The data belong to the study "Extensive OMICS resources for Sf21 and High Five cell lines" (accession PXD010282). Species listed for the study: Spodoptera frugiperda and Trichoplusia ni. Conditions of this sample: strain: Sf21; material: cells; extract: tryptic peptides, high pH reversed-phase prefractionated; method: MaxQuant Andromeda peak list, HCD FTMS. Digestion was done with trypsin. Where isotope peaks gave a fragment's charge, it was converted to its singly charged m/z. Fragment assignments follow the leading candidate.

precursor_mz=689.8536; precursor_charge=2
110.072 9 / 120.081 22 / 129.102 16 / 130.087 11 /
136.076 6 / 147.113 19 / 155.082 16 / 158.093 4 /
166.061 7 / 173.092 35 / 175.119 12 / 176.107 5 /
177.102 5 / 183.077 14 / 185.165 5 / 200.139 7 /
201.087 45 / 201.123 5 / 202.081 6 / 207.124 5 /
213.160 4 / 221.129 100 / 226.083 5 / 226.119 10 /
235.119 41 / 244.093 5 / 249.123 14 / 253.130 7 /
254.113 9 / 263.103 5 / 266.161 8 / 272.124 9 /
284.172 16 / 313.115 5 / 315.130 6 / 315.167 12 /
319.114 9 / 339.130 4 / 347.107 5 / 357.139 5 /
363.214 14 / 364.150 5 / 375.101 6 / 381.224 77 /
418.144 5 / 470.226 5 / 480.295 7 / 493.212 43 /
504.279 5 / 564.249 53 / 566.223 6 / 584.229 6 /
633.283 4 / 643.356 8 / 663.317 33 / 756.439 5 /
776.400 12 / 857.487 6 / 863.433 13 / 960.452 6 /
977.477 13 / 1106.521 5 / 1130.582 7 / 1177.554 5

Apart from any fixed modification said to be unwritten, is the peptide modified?
Negative.

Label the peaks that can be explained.
147.113 is y1 +K, 284.172 is y2 +H, 381.224 is y3 +P, 480.295 is y4 +V, 643.356 is y5 +Y, 756.439 is y6 +L, 857.487 is y7 +T, 1130.582 is y10 +DGT, 249.123 is b2 +TF, 364.150 is b3 +D, 129.102 is y1-H2O, 130.087 is y1-NH3, 266.161 is y2-H2O, 363.214 is y3-H2O, 221.129 is a2, 110.072 is Imm-H, 120.081 is Imm-F, 136.076 is Imm-Y

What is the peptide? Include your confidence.
TFDGTTLYVPHK
How sure: 0.99
Close rivals: none

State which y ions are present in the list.
y1, y2, y3, y4, y5, y6, y7 and y10.

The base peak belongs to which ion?
m/z 221.129, ion a2, the first 2 residues (TF), charge 1+, minus CO.